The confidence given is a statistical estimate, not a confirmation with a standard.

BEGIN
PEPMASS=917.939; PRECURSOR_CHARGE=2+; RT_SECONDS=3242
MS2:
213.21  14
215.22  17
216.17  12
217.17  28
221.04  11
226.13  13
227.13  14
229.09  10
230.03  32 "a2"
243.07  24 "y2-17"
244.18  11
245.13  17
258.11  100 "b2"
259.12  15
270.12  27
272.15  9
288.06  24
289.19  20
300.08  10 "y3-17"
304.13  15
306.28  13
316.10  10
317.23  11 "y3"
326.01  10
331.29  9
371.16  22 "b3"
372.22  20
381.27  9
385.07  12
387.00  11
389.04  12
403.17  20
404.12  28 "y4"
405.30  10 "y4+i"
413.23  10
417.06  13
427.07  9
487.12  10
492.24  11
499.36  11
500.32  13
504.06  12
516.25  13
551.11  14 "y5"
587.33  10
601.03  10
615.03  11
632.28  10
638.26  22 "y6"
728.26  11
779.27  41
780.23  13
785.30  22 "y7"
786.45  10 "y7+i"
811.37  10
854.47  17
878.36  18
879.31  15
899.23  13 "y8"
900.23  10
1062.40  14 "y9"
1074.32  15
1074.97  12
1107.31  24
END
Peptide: AWLEEGSYNFSFSGLK
Estimated confidence: secure
Calculated mass: 1833.8574 Da
Explained intensity: 32%
Cleavages seen: 9 of 15
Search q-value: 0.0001
Protein: tRNA N6-adenosine threonylcarbamoyltransferase (tsaD, O05518)
Location: 204-219
Organism: Bacillus subtilis
Measured neutral mass: 1833.863 Da

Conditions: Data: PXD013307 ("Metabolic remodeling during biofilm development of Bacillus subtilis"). The sample was sourced from Bacillus subtilis subsp. subtilis NCIB 3610 = ATCC 6051 = DSM 10. Sample details: strain: NCIB 3610; material: pellicle biofilm cells; time: 32 h. The protease used was trypsin. Peptide fragmentation: HCD. Fragments were measured at unit resolution, so match them within 0.5 m/z.